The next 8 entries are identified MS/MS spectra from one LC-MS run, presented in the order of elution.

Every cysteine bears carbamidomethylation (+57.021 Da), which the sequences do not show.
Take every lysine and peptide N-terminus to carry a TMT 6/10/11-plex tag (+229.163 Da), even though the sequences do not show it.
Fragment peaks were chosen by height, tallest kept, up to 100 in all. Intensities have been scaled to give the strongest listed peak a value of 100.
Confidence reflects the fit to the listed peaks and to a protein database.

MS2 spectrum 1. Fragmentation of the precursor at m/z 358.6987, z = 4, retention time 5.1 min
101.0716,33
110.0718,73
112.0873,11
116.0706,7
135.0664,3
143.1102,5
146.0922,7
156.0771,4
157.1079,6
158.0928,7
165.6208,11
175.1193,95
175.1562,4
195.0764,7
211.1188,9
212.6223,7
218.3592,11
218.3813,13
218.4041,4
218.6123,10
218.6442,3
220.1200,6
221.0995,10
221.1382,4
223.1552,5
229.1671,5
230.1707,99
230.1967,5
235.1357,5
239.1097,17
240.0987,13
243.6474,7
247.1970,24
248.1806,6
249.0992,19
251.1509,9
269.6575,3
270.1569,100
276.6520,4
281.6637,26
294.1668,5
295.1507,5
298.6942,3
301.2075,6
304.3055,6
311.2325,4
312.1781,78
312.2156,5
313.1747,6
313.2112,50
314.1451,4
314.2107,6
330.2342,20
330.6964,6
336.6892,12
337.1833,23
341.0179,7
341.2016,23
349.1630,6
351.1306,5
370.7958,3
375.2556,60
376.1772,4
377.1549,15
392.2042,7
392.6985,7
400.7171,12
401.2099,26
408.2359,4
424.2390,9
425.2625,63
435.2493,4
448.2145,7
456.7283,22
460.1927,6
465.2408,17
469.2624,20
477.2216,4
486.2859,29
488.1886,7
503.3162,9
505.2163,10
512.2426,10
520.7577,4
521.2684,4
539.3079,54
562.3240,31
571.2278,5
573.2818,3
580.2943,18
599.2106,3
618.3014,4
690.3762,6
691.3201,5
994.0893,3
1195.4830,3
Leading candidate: QQQQQHLHR, strong
Formula: C57[13C]4H99N22[15N]O17; Explained intensity: 46%
Assigned peaks: y1 (175.12), y2 (312.18), y3 (425.26), y4 (562.32), y4^2+ (281.66), y5 (690.38), b2 (486.29), y1-H2O (157.11), y1-NH3 (158.09), y2-H2O (294.17), y2-NH3 (295.15), y3-NH3 (408.24), y5-NH3^2+ (337.18), y6-NH3^2+ (401.21), y7-NH3^2+ (465.24), b2-NH3 (469.26), a1 (330.23), Q immonium (101.07), H immonium (110.07), R-NH3 immonium (112.09), whole tag (230.17)

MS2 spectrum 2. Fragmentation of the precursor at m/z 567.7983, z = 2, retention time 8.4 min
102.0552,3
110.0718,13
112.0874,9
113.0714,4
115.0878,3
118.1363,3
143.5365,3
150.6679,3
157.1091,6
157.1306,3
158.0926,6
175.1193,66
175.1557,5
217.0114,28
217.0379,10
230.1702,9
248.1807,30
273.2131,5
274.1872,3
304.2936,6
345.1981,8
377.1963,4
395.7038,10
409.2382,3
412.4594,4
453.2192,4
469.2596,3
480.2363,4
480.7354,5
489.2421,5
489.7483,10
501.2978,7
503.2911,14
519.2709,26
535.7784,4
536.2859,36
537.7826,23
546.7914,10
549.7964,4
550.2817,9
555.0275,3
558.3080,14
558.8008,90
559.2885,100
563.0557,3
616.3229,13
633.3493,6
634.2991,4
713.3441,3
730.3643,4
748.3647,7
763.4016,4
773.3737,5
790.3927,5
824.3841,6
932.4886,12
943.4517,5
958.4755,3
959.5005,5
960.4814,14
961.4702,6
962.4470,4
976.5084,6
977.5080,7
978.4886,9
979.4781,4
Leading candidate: DRDNMVR, very strong
Formula: C42[13C]4H80N15[15N]O15S; Explained intensity: 53%
Assigned peaks: y1 (175.12), y2 (274.19), y4 (519.27), y5 (634.30), y6 (790.39), y6^2+ (395.70), b1 (345.20), b2 (501.30), b3 (616.32), b4 (730.36), b6 (960.48), b6^2+ (480.74), y1-H2O (157.11), y1-NH3 (158.09), y6-NH3 (773.37), b4-NH3 (713.34), b6-NH3 (943.45), prec-H2O^2+ (558.80), prec-NH3^2+ (559.29), R-NH3 immonium (112.09), whole tag (230.17)

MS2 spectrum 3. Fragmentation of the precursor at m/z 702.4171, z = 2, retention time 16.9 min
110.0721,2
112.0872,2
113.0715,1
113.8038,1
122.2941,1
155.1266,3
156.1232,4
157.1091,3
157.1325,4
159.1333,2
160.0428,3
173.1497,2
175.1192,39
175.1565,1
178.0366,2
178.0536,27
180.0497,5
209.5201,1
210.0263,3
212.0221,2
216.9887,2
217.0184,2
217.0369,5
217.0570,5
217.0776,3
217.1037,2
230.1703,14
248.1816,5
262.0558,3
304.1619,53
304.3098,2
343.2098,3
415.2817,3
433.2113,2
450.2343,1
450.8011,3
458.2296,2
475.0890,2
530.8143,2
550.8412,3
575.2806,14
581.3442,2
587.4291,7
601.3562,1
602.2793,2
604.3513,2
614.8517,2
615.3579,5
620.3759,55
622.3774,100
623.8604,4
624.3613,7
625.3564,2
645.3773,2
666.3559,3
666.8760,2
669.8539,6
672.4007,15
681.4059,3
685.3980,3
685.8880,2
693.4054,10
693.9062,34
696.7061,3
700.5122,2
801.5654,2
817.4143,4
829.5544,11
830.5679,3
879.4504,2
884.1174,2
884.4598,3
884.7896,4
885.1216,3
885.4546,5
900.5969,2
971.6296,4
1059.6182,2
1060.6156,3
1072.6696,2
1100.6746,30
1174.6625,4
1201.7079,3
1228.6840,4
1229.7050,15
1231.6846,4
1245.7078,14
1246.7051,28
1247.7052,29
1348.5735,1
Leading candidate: KLEAAEER, very strong
Formula: C55[13C]8H108N14[15N]2O19; Explained intensity: 37%
Assigned peaks: y1 (175.12), y2 (304.16), y5 (575.28), y7 (817.41), b1 (587.43), b2 (700.51), b3 (829.55), b4 (900.60), b4^2+ (450.80), b5 (971.63), b6 (1100.67), b6^2+ (550.84), b7 (1229.71), b7^2+ (615.36), y1-H2O (157.11), a3 (801.57), prec-H2O^2+ (693.41), prec-NH3^2+ (693.91), R-NH3 immonium (112.09), whole tag (230.17)

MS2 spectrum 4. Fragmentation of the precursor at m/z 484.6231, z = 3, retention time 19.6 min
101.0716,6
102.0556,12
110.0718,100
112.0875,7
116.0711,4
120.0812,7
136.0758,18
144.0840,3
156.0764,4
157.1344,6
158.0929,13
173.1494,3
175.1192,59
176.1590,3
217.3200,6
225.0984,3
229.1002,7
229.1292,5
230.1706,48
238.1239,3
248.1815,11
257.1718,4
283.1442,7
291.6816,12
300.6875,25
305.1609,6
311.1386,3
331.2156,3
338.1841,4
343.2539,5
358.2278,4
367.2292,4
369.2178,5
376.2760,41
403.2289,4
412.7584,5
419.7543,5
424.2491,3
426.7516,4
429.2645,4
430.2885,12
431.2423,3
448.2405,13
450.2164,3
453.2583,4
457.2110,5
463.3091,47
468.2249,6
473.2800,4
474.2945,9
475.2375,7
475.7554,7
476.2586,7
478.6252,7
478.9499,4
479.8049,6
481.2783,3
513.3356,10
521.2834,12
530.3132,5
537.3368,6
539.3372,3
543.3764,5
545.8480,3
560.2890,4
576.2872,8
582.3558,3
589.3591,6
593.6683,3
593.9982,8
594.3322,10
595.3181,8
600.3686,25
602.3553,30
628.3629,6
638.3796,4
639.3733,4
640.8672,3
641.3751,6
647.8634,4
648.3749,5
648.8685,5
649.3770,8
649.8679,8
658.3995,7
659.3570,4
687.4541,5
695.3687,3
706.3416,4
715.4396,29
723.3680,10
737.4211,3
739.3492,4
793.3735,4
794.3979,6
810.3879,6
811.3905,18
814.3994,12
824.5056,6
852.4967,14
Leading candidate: LLQMHSHK, strong
Formula: C59[13C]8H112N16[15N]2O15S; Explained intensity: 37%
Assigned peaks: y1 (376.28), y2 (513.34), y2^2+ (257.17), y3 (600.37), y3^2+ (300.69), y4 (737.42), y4^2+ (369.22), b1 (343.25), b4 (715.44), b5 (852.50), b5^2+ (426.75), y3-H2O (582.36), y3-H2O^2+ (291.68), a5 (824.51), prec-H2O^3+ (478.63), prec-NH3^3+ (478.95), Q immonium (101.07), H immonium (110.07), whole tag (230.17)

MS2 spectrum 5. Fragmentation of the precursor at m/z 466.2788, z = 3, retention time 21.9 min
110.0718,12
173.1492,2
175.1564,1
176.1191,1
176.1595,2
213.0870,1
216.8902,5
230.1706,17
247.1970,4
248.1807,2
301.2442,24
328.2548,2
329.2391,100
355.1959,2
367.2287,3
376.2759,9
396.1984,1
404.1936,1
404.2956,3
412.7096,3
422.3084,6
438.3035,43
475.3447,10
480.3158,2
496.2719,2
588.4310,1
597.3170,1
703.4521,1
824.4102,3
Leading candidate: EHTPDIVK, strong
Formula: C57[13C]8H107N13[15N]2O18; Explained intensity: 21%
Assigned peaks: y1 (376.28), y2 (475.34), y3 (588.43), y4 (703.45), b2 (496.27), b3 (597.32), b5-H2O^2+ (396.20), H immonium (110.07), whole tag (230.17)

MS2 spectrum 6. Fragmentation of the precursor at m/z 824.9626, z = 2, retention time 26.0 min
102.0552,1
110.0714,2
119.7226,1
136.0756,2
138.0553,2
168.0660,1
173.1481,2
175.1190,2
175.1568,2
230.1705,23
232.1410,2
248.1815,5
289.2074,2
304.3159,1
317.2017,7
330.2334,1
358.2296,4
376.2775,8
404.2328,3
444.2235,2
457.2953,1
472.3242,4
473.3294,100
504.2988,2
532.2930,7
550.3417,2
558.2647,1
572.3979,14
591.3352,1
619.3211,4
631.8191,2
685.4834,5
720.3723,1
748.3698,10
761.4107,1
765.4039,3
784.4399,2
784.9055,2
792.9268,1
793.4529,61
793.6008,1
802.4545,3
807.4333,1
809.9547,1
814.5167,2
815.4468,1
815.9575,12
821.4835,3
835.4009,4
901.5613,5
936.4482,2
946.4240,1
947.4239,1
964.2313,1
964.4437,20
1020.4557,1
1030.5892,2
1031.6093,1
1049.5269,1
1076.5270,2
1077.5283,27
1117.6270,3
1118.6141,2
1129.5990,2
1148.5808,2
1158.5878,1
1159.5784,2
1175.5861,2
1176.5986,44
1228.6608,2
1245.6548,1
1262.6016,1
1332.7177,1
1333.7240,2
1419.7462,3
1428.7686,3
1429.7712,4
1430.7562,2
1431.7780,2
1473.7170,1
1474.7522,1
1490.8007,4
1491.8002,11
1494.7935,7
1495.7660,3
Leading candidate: SSQSESEIVPK, very strong
Formula: C65[13C]8H123N15[15N]2O25; Explained intensity: 65%
Assigned peaks: y1 (376.28), y2 (473.33), y3 (572.40), y4 (685.48), y5 (814.52), y6 (901.56), y7 (1030.59), y8 (1117.63), y10 (1332.72), b1 (317.20), b2 (404.23), b3 (532.29), b4 (619.32), b5 (748.37), b6 (835.40), b7 (964.44), b8 (1077.53), b9 (1176.60), y9-NH3 (1228.66), b7-H2O (946.42), b7-NH3 (947.42), b9-H2O (1158.59), b9-NH3 (1159.58), a1 (289.21), a3 (504.30), a4 (591.34), a5 (720.37), a7 (936.45), a8 (1049.53), prec-H2O^2+ (815.96), E immonium (102.06), whole tag (230.17), y10 isotope (1333.72)

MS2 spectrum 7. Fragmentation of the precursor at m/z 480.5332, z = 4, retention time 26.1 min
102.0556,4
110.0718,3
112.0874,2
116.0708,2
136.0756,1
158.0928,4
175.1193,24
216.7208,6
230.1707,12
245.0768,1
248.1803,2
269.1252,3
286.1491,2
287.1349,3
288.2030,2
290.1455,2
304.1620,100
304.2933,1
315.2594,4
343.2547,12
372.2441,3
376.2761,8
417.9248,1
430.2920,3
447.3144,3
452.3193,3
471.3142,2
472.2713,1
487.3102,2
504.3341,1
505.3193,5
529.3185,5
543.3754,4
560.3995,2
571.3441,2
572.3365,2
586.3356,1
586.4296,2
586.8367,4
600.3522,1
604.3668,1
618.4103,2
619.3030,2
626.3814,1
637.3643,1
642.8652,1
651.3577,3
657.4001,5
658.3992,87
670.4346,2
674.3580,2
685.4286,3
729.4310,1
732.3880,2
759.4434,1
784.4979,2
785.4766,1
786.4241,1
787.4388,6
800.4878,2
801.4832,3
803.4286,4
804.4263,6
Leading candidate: AAVDNKDELEK, strong
Formula: C75[13C]12H146N17[15N]3O27; Explained intensity: 14%
Assigned peaks: y1 (376.28), y2 (505.32), y3 (618.41), b2 (372.24), b3 (471.31), b4 (586.34), b6^2+ (529.32), b7^2+ (586.84), b8^2+ (651.36), y2-H2O (487.31), y4-H2O (729.43), E immonium (102.06), whole tag (230.17)

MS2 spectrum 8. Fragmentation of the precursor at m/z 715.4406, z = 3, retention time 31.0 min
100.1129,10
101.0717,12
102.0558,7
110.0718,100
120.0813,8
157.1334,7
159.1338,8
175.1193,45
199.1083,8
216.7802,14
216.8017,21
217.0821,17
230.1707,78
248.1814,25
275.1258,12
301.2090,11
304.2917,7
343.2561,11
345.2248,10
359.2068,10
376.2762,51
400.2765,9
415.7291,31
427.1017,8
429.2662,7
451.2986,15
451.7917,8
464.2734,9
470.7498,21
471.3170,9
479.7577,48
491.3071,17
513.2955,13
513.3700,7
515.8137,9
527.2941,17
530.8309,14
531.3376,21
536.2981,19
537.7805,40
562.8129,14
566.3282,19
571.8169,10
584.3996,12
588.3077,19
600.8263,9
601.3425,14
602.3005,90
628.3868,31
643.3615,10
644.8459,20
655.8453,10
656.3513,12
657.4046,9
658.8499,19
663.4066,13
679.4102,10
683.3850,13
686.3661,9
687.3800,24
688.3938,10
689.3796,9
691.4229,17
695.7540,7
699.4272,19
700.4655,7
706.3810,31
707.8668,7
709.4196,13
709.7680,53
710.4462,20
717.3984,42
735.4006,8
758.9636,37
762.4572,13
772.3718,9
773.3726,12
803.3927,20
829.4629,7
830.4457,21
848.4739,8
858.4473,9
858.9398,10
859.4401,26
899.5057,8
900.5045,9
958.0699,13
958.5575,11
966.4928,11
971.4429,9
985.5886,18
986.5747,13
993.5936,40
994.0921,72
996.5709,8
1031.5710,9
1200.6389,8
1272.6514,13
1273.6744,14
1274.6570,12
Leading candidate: GILDKEEANAIKR, strong
Formula: C86[13C]12H169N22[15N]3O27; Explained intensity: 17%
Assigned peaks: y1 (175.12), y6^2+ (451.30), y7^2+ (515.81), y9^2+ (758.96), b2 (400.28), b4 (628.39), b12^2+ (985.59), y8-NH3^2+ (571.82), prec-NH3^3+ (709.77), E immonium (102.06), whole tag (230.17)

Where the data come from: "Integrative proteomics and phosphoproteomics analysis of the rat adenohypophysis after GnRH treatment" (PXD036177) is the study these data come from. Sample species: Rattus norvegicus. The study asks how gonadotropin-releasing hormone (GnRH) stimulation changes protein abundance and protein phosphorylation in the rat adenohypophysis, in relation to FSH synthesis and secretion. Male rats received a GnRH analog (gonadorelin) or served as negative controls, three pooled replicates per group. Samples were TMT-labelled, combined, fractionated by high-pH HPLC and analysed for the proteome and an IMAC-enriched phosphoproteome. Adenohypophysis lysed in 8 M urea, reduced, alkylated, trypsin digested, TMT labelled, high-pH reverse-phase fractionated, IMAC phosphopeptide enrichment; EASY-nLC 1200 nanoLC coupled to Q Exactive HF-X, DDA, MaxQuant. Sample conditions: material: adenohypophysis; multiplexed conditions: negative control and GnRH (gonadorelin) treated. The digestion used trypsin. Fragment ions were generated by HCD.